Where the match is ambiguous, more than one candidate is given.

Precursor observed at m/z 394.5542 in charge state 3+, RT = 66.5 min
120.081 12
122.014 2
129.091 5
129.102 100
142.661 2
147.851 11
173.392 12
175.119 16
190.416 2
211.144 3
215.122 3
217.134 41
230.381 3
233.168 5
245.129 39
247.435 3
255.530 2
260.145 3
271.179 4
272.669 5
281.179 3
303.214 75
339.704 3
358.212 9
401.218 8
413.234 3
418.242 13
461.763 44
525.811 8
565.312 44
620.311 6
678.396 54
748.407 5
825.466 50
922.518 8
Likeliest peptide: MKPFIFDKR (prob. 0.99)
Mods: none; Chemical formula: C56H88N14O12S; Mass error: -1.6 ppm; Matched intensity: 73%; Bonds covered: 8 of 8; Species: Ferrimicrobium acidiphilum
Explained peaks: 175.12 y1+ +R, 303.21 y2+ +K, 418.24 y3+ +D, 565.31 y4+ +F, 678.40 y5+ +I, 339.70 y5++, 825.47 y6+ +F, 413.23 y6++, 922.52 y7+ +P, 461.76 y7++, 525.81 y8++ +K, 260.15 b2+ +MK, 401.22 y3-NH3+, 217.13 internal PF-CO, 245.13 internal PF, 358.21 internal PFI, 620.31 internal PFIFD, 748.41 internal PFIFDK, 120.08 Imm-F

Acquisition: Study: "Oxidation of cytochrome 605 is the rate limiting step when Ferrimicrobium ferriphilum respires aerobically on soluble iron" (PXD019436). Sample from Ferrimicrobium acidiphilum DSM 19497. The sample: run type: fraction series; strain: DSM 19497; material: cells; fraction: basic reverse phase fraction 01. Peptides were generated by digestion with trypsin. Tandem mass spectra were obtained on Orbitrap Fusion by means of HCD fragmentation.